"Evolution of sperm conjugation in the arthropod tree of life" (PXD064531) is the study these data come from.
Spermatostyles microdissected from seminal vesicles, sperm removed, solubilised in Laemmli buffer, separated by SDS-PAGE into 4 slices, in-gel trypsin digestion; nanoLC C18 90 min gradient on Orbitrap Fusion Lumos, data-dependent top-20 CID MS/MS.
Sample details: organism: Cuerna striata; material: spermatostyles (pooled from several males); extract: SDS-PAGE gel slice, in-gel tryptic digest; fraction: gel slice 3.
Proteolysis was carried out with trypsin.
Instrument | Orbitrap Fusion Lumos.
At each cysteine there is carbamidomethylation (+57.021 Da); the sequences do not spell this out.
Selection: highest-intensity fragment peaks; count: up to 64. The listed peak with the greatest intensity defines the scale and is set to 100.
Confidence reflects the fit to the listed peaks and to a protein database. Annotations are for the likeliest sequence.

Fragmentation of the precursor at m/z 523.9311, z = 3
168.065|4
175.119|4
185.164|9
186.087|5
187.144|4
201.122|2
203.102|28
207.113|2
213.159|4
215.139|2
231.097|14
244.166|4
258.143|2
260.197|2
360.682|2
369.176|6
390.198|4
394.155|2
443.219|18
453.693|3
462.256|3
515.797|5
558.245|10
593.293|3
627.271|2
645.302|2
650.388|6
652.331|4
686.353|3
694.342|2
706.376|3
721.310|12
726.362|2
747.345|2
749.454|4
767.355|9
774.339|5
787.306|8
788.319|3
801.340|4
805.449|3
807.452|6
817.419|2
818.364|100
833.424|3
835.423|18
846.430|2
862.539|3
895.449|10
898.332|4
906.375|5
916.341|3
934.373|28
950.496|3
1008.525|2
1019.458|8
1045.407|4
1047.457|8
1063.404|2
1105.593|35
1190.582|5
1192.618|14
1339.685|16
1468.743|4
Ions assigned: 390.198 is y3, 652.331 is y5, 767.355 is y6, 895.449 is y7, 1008.525 is y8, 1105.593 is y9, 1192.618 is y10, 1339.685 is y11, 231.097 is b2, 258.143 is y2-H2O, 203.102 is a2
Match: TEFSPLKDYVNEK
Probability correct: 0.99
Alternatives: none found
Modified residues: none; Molecular formula: C71H108N16O24; Calculated mass: 1568.7722 Da; Precursor error: -0.5 ppm; Backbone bonds with an ion: 8 of 12; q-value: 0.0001; Measured neutral mass: 1568.771 Da; Stretches of unproven order: T1-E2, Y9-V10, N11-K13
Probable second peptide in the scan: TECEDRPEFIPYDHMR/4 at m/z 524.48, with 175.119 is y1, 443.219 is y3, 558.245 is y4, 721.310 is y5, 818.364 is y6